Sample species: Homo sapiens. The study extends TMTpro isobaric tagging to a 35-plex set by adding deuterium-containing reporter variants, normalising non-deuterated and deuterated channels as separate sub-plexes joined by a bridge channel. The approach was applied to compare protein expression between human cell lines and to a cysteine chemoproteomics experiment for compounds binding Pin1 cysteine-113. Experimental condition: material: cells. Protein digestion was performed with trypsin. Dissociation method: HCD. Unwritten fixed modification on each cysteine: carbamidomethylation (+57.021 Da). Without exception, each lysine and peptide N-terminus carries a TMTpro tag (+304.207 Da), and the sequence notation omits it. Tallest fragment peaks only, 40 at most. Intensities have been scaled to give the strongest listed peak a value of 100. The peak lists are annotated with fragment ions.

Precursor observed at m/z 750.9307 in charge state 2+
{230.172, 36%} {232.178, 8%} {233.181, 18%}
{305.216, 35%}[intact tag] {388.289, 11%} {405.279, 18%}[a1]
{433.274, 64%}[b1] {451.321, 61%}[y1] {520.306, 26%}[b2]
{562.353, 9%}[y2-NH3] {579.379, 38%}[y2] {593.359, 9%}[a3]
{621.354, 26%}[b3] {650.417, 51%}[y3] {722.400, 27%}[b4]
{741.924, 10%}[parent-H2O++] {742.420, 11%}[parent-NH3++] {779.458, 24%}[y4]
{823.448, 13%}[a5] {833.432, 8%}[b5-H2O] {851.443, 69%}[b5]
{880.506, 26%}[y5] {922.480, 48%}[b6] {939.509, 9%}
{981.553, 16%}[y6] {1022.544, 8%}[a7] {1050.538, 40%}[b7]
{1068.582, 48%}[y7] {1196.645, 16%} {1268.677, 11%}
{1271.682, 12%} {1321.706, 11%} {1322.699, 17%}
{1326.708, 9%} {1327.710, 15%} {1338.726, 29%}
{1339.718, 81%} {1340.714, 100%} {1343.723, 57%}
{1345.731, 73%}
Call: QSTTEAQK
Conf.: firm
Alternative assignments: -
Calculated mass: 1499.8441 Da
Mass error: +1.9 ppm
Explained intensity: 57%
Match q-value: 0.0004
From protein: Nuclear mitotic apparatus protein 1 (NUMA1, Q14980)
Residues: 2025-2032
Residues the ladder does not order: none